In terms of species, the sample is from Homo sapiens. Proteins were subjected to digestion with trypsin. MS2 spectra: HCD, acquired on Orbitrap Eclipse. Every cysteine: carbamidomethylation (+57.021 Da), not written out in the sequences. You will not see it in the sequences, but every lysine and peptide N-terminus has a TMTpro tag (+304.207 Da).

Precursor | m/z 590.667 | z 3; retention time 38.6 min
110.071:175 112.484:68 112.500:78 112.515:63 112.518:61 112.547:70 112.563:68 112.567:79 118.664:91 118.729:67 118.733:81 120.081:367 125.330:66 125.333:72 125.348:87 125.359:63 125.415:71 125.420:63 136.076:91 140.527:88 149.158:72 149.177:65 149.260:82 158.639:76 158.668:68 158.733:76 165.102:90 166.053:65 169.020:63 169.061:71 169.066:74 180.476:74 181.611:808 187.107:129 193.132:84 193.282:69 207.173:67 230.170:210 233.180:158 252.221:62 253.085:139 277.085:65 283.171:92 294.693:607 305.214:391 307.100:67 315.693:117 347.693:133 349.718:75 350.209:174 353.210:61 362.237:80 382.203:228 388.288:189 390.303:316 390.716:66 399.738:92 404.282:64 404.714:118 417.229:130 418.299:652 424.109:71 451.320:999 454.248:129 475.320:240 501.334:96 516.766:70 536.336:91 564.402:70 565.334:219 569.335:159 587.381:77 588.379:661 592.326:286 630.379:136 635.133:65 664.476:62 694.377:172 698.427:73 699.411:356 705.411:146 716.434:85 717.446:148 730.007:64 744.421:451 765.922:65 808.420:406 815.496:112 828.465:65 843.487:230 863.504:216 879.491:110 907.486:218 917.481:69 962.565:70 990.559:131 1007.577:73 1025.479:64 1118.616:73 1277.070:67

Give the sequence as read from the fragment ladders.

From precursor m/z 590.667 and charge 3+, the neutral mass comes to 1768.979 Da.

y series, read from the C-terminus, starting from water plus a proton (19.018):
y1 451.320: +432.302 = K(+304.21)
y2 588.379: +137.059 = H
y3 716.434: +128.055 = Q
y4 863.504: +147.070 = F
y5 962.565: +99.061 = V
What remains between the final y ion and the whole peptide (MH+)? 807.42 = a gap, left open

From the N-terminus, the b series, with one proton (1.007) as its origin:
b1 418.299: +417.292 = L/I with the terminal +304.21
b2 565.334: +147.035 = M(+15.99)
b3 694.377: +129.043 = E
b4 808.420: +114.043 = N
b5 907.486: +99.066 = V

Answer: the peptide is IM[+15.9949]ENVFQHK, with calculated mass 1768.979 Da. These steps cannot tell L from I.

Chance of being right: 99%
Ions assigned:
imm(H)	110.071
imm(F)	120.081
y2++	294.693
whole tag	305.214
y3-NH3++	350.209
a1	390.303
b1	418.299
y1	451.320
b2-CH4SO	501.334
b2	565.334
parent-CH4SO+++	569.335
y2	588.379
b3-CH4SO	630.379
b3	694.377
y3-H2O	698.427
y3-NH3	699.411
y3	716.434
b4-CH4SO	744.421
b4	808.420
b5-CH4SO	843.487
y4	863.504
a5	879.491
b5	907.486
y5	962.565
b6-CH4SO	990.559
b7-CH4SO	1118.616